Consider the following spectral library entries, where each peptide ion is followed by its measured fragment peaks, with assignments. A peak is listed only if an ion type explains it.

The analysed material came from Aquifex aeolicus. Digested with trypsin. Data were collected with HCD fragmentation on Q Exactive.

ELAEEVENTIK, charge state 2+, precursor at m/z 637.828
pic 157.133 / 3 (internal-LA-CO)
pic 173.092 / 12 (internal-AE-CO)
pic 185.128 / 3 (internal-LA)
pic 201.087 / 39 (internal-AE)
pic 215.139 / 100 (a2)
pic 216.096 / 2 (internal-NT)
pic 225.123 / 14 (b2-H2O)
pic 229.119 / 2 (internal-EV)
pic 241.081 / 4 (internal-EE-H2O)
pic 243.134 / 34 (b2)
pic 259.092 / 10 (internal-EE)
pic 260.196 / 6 (y2)
pic 296.160 / 16 (b3-H2O)
pic 312.118 / 3 (internal-AEE-H2O)
pic 314.170 / 8 (b3)
pic 327.129 / 3 (internal-ENT-H2O)
pic 330.129 / 14 (internal-AEE)
pic 340.150 / 3 (internal-EEV-H2O)
pic 345.140 / 3 (internal-ENT)
pic 352.202 / 2 (y6++)
pic 358.160 / 2 (internal-EEV)
pic 361.244 / 8 (y3)
pic 425.203 / 9 (b4-H2O)
pic 429.198 / 2 (internal-AEEV)
pic 443.214 / 3 (b4)
pic 444.209 / 4 (internal-VENT)
pic 458.261 / 3 (y4-NH3)
pic 472.239 / 2 (y8-H2O++)
pic 475.288 / 20 (y4)
pic 507.760 / 3 (y9-H2O++)
pic 554.245 / 5 (b5-H2O)
pic 586.317 / 6 (y5-H2O)
pic 604.330 / 39 (y5)
pic 685.387 / 2 (y6-H2O)
pic 686.370 / 2 (y6-NH3)
pic 703.398 / 51 (y6)
pic 814.430 / 14 (y7-H2O)
pic 832.441 / 65 (y7)
pic 943.475 / 16 (y8-H2O)
pic 961.483 / 47 (y8)
pic 1014.512 / 5 (y9-H2O)
pic 1032.520 / 80 (y9)
Assignment confidence: 0.99

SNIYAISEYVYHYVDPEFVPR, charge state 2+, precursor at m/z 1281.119
pic 175.118 / 2 (y1)
pic 255.145 / 2 (y2-NH3)
pic 272.171 / 8 (y2)
pic 287.171 / 2 (a3)
pic 315.166 / 14 (b3)
pic 348.191 / 2 (internal-IYA)
pic 371.239 / 3 (y3)
pic 450.237 / 1 (a4)
pic 478.230 / 5 (b4)
pic 515.225 / 1 (internal-HYVD)
pic 518.308 / 7 (y4)
pic 521.271 / 4 (a5)
pic 531.255 / 3 (b5-H2O)
pic 532.241 / 6 (b5-NH3)
pic 549.266 / 16 (b5)
pic 634.357 / 1 (a6)
pic 644.341 / 1 (b6-H2O)
pic 645.325 / 4 (b6-NH3)
pic 662.349 / 7 (b6)
pic 744.402 / 100 (y6)
pic 749.382 / 2 (b7)
pic 842.410 / 2 (y13++)
pic 859.429 / 8 (y7)
pic 878.424 / 2 (b8)
pic 950.448 / 4 (y15++)
pic 958.497 / 7 (y8)
pic 1006.987 / 3 (y16++)
pic 1041.484 / 5 (b9)
pic 1042.500 / 5 (y17++)
pic 1121.561 / 13 (y9)
pic 1124.041 / 3 (y18++)
pic 1124.541 / 5 (y18++ M+1)
pic 1140.558 / 3 (b10)
pic 1258.620 / 18 (y10)
pic 1303.621 / 2 (b11)
pic 1421.682 / 20 (y11)
pic 1440.678 / 5 (b12)
pic 1520.751 / 9 (y12)
pic 1603.740 / 4 (b13)
pic 1683.819 / 9 (y13)
pic 1702.809 / 3 (b14)
pic 1812.859 / 5 (y14)
pic 1817.835 / 21 (b15)
pic 1899.895 / 18 (y15)
pic 2084.021 / 5 (y17)
pic 2290.061 / 2 (b19)
pic 2291.076 / 3 (b19 M+1)
Assignment confidence: 0.99

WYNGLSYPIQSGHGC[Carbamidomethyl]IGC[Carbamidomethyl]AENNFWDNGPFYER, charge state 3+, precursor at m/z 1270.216
pic 159.091 / 85 (immonium W)
pic 175.119 / 31 (y1)
pic 285.156 / 20 (internal-NGL)
pic 304.162 / 22 (y2)
pic 322.154 / 81 (a2)
pic 335.135 / 15 (internal-YNG)
pic 350.151 / 35 (b2)
pic 464.193 / 18 (b3)
pic 467.224 / 16 (y3)
pic 521.217 / 18 (b4)
pic 606.305 / 23 (a5)
pic 617.276 / 17 (b5-NH3)
pic 620.314 / 14 (internal-PIQSGH)
pic 634.293 / 12 (b5)
pic 704.308 / 13 (b6-NH3)
pic 711.346 / 26 (y5)
pic 768.365 / 45 (y6)
pic 882.409 / 96 (y7)
pic 997.435 / 59 (y8)
pic 1183.514 / 60 (y9)
pic 1222.003 / 13 (y20++)
pic 1294.027 / 22 (y22++)
pic 1330.579 / 30 (y10)
pic 1349.550 / 20 (y23-NH3++)
pic 1444.624 / 21 (y11)
pic 1454.614 / 26 (y25-NH3++)
pic 1463.124 / 100 (y25++)
pic 1544.658 / 31 (y26++)
pic 1558.661 / 23 (y12)
pic 1588.177 / 47 (y27++)
pic 1687.711 / 13 (y13)
pic 1721.743 / 16 (y30-NH3++)
pic 1758.735 / 14 (y14)
pic 1759.748 / 17 (y14 M+1)
pic 1975.798 / 22 (y16)
pic 1976.785 / 38 (y16 M+1)
Assignment confidence: 0.99

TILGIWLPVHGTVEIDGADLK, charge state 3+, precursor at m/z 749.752
pic 159.091 / 16 (immonium W)
pic 171.112 / 10 (internal-LG)
pic 187.144 / 100 (a2)
pic 215.139 / 46 (b2)
pic 260.196 / 17 (y2)
pic 284.195 / 11 (internal-ILG)
pic 357.191 / 13 (y7-H2O++)
pic 367.233 / 7 (b4-H2O)
pic 385.244 / 11 (b4)
pic 470.274 / 10 (internal-LGIW)
pic 503.284 / 10 (y5)
pic 627.819 / 18 (y12++)
pic 725.879 / 45 (y14++)
pic 731.395 / 6 (y7)
pic 782.422 / 17 (y15++)
pic 875.460 / 14 (y16++)
pic 960.517 / 19 (y18++)
pic 1017.058 / 14 (y19++)
pic 1117.573 / 18 (y11)
pic 1254.631 / 10 (y12)
pic 1450.753 / 32 (y14)
Assignment confidence: 0.99

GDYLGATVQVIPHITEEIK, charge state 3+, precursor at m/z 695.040
pic 212.103 / 9 (internal-GAT-H2O)
pic 230.113 / 12 (internal-GAT)
pic 260.197 / 8 (y2)
pic 311.172 / 14 (internal-TVQ-H2O)
pic 327.202 / 8 (internal-VQV)
pic 329.182 / 13 (internal-TVQ)
pic 334.177 / 5 (internal-YLG)
pic 336.119 / 48 (b3)
pic 428.249 / 7 (internal-TVQV)
pic 483.766 / 9 (y8++)
pic 619.330 / 8 (y5)
pic 645.363 / 9 (y11-NH3++)
pic 653.871 / 6 (y11++)
pic 707.336 / 9 (internal-PHITEE)
pic 732.414 / 5 (y6)
pic 817.960 / 14 (y15++)
pic 869.472 / 9 (y7)
pic 966.525 / 100 (y8)
pic 1079.610 / 32 (y9)
pic 1178.675 / 20 (y10)
pic 1289.715 / 11 (y11-NH3)
pic 1306.738 / 16 (y11)
Assignment confidence: 0.99

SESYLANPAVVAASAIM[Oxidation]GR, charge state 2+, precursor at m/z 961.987
pic 175.119 / 11 (y1)
pic 217.082 / 14 (b2)
pic 286.103 / 10 (b3-H2O)
pic 304.115 / 9 (b3)
pic 364.188 / 8 (internal-SYL)
pic 449.167 / 21 (b4-H2O)
pic 467.177 / 7 (b4)
pic 562.253 / 11 (b5-H2O)
pic 633.288 / 15 (b6-H2O)
pic 650.329 / 8 (y6)
pic 651.302 / 8 (b6)
pic 721.365 / 11 (y7)
pic 728.405 / 8 (y8-CH4SO)
pic 748.316 / 10 (b7-NH3)
pic 765.347 / 6 (b7)
pic 792.401 / 31 (y8)
pic 827.477 / 13 (y9-CH4SO)
pic 891.474 / 34 (y9)
pic 990.538 / 8 (y10)
pic 1061.586 / 7 (y11)
pic 1094.630 / 51 (y12-CH4SO)
pic 1158.630 / 100 (y12)
pic 1272.669 / 36 (y13)
pic 1279.715 / 11 (y14-CH4SO)
pic 1343.723 / 30 (y14)
pic 1456.798 / 7 (y15)
Assignment confidence: 0.99